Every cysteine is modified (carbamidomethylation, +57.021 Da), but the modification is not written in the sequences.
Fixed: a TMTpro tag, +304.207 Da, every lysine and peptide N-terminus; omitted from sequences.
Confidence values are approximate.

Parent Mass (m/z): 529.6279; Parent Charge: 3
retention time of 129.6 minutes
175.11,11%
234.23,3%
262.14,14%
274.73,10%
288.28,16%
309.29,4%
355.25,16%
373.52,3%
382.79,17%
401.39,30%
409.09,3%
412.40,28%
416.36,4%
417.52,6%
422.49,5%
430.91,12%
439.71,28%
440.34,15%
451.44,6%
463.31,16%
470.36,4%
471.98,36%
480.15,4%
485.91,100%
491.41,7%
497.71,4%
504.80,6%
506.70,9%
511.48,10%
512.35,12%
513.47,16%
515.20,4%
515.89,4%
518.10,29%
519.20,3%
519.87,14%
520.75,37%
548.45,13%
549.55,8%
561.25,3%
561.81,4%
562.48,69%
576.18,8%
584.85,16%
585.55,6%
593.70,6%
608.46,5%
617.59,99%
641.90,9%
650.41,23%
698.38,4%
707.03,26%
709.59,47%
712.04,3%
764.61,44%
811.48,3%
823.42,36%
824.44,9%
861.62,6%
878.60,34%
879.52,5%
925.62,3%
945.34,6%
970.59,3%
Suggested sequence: WAFNFSELIR
Assignment confidence: near certain, 99%
Molecular formula: C70[13C]7H112N16[15N]2O18
Share of listed intensity explained: 67%
Source protein: Regulator of G-protein signaling 9 (Rgs9, O54828)
Residues: 296-305
Neutral mass: 1585.862 Da
Order not fixed by the main ion series: S6-E7
Fragment matches: {"175.11": "y(1)", "288.28": "y(2)", "401.39": "y(3)", "617.59": "y(5)", "309.29": "y(5)^2+", "764.61": "y(6)", "382.79": "y(6)^2+", "878.60": "y(7)", "439.71": "y(7)^2+", "491.41": "b(1)", "562.48": "b(2)", "709.59": "b(3)", "823.42": "b(4)", "412.40": "b(4)^2+", "970.59": "b(5)", "485.91": "b(5)^2+", "650.41": "b(8)^2+", "707.03": "b(9)^2+", "512.35": "y(4)-H2O", "861.62": "y(7)-NH3", "430.91": "y(7)-H2O^2+", "584.85": "b(7)-H2O^2+", "513.47": "y(8)^2+ or y(4)-NH3", "824.44": "b(4) 13C", "879.52": "y(7) 13C"}

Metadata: The sample analysed here came from Mus musculus. The sample: material: retina; mixed conditions: nine mouse strains at 4, 12 and 18 months, both sexes, plus pooled carrier channel. Proteins were subjected to digestion with trypsin. MS instrument: Orbitrap Eclipse | fragmentation: CID. MS2 resolution: low (0.5 m/z tolerance).